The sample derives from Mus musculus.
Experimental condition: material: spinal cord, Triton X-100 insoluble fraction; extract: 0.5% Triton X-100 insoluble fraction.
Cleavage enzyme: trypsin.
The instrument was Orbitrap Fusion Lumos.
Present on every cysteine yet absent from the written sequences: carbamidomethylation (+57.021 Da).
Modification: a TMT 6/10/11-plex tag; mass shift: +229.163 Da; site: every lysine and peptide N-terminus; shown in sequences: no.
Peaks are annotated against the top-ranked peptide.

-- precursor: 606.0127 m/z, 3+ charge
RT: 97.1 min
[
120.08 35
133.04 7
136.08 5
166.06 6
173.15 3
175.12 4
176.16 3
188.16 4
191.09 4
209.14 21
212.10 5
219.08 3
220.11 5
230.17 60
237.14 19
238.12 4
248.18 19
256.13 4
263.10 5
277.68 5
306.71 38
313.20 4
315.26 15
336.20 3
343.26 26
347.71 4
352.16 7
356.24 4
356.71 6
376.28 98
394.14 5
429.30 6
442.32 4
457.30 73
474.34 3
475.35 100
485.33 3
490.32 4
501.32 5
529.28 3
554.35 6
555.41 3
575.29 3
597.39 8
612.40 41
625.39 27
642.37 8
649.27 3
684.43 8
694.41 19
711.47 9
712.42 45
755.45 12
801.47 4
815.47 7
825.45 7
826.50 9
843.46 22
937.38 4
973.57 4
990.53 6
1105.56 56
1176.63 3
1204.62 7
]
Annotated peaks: 376.28 = y(1) | 475.35 = y(2) | 612.40 = y(3) | 306.71 = y(3)^2 | 711.47 = y(4) | 356.24 = y(4)^2 | 826.50 = y(5) | 973.57 = y(6) | 343.26 = b(1) | 457.30 = b(2) | 554.35 = b(3) | 625.39 = b(4) | 712.42 = b(5) | 843.46 = b(6) | 990.53 = b(7) | 1105.56 = b(8) | 1204.62 = b(9) | 694.41 = b(5)-18 | 825.45 = b(6)-18 | 315.26 = a(1) | 429.30 = a(2) | 597.39 = a(4) | 684.43 = a(5) | 815.47 = a(6) | 1176.63 = a(9) | 191.09 = internal-SM-28 | 209.14 = internal-VH-28 | 212.10 = internal-NP | 219.08 = internal-SM | 237.14 = internal-VH | 238.12 = internal-PAS-18 | 256.13 = internal-PAS | 263.10 = internal-FD | 336.20 = internal-VHV | 352.16 = internal-DVH | 394.14 = internal-MFD | 649.27 = internal-PASMFD | 120.08 = imm. F | 230.17 = intact tag
Shortlist: {"INPASMFDVHVK": "99%"}
Modified residues: only the fixed ones
Elemental formula: C77[13C]8H136N18[15N]2O21S
Theoretical neutral mass: 1815.0119 Da
Precursor mass error: +2.4 ppm
Matched intensity: 86%
Protein match: Glycogen phosphorylase, brain form (Pygb, Q8CI94)
Position in protein: 558-569